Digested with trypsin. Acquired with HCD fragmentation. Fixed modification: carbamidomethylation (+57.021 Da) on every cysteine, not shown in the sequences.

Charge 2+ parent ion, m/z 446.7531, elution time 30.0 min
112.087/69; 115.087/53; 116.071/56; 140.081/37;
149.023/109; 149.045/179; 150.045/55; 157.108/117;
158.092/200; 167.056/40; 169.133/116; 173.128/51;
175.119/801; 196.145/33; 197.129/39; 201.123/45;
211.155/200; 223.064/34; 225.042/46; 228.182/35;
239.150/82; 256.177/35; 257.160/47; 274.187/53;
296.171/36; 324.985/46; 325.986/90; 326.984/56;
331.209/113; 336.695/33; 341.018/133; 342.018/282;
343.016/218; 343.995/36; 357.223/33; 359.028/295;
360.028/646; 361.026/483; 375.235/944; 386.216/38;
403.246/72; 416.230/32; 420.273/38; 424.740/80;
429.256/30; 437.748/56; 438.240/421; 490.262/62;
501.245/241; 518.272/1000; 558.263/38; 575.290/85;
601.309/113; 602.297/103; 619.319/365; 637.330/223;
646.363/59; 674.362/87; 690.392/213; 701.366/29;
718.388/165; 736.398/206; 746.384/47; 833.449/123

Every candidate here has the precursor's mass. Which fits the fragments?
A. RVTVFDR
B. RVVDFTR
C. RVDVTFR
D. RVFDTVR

Option D: RVFDTVR. Matched ions (b and y): 6 for A, 5 for B, 5 for C and 11 for D.

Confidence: 0.99
Annotation: {"b4": 518.272, "y3": 375.235, "y1": 175.119, "p-NH3++": 438.240, "b5": 619.319, "b4-NH3": 501.245, "y5": 637.330, "a6": 690.392, "y6": 736.398, "y1-NH3": 158.092, "b6": 718.388, "y1-H2O": 157.108, "b5-H2O": 601.309, "b5-NH3": 602.297, "b2-NH3": 239.150, "b3": 403.246, "imm. R-NH3": 112.087, "y4": 490.262, "p-H2O++": 437.748, "y2": 274.187, "TV-CO internal": 173.128, "y2-NH3": 257.160, "TV internal": 201.123, "b3-NH3": 386.216, "a2": 228.182, "b2": 256.177, "y3-H2O": 357.223, "b6-NH3": 701.366}